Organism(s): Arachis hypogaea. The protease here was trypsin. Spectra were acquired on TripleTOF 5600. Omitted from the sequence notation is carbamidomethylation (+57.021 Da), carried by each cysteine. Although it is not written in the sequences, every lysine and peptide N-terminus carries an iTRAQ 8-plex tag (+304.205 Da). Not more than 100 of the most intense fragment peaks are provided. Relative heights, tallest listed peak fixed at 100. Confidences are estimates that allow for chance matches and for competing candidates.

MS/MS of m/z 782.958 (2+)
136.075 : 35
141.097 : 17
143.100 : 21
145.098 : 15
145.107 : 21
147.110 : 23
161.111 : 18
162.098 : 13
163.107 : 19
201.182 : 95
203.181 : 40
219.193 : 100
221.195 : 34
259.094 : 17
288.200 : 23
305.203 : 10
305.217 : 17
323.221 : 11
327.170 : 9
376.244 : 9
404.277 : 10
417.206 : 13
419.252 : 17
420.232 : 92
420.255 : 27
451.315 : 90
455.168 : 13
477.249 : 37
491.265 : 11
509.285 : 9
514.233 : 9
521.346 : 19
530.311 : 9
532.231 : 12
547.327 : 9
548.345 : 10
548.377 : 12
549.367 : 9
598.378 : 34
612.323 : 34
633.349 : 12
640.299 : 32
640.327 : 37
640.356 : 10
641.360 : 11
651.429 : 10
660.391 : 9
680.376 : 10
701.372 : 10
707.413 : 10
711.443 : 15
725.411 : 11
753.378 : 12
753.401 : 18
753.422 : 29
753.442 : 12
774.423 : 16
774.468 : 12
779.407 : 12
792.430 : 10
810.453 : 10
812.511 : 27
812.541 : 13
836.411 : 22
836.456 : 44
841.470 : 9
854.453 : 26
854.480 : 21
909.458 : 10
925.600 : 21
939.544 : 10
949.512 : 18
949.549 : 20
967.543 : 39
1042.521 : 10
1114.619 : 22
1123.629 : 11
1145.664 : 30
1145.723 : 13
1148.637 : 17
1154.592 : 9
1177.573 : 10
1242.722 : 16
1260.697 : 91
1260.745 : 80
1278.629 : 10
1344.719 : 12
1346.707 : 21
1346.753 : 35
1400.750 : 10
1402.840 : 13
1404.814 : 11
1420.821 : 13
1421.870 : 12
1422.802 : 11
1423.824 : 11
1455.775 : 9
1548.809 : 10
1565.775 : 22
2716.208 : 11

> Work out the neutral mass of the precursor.
1563.901 Da = 2 × (m/z − 1.00728).

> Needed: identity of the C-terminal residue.
The residue is lysine (K).

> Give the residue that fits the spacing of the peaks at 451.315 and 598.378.
Gap: 147.063 | Match: phenylalanine (F) | Residue mass: 147.068

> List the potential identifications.
DGYLTLFK
Certainty: very strong
Alternative assignments: none

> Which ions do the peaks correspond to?
y1 (451.315); y2 (598.378); y4 (812.511); y5 (925.600); y7 (1145.664); b1 (420.232); b2 (477.249); b3 (640.327); b4 (753.401); b5 (854.453); b6 (967.543); b7 (1114.619); b5-H2O (836.456); b6-H2O (949.512); a3 (612.323); a4 (725.411); a6 (939.544); Y immonium (136.075)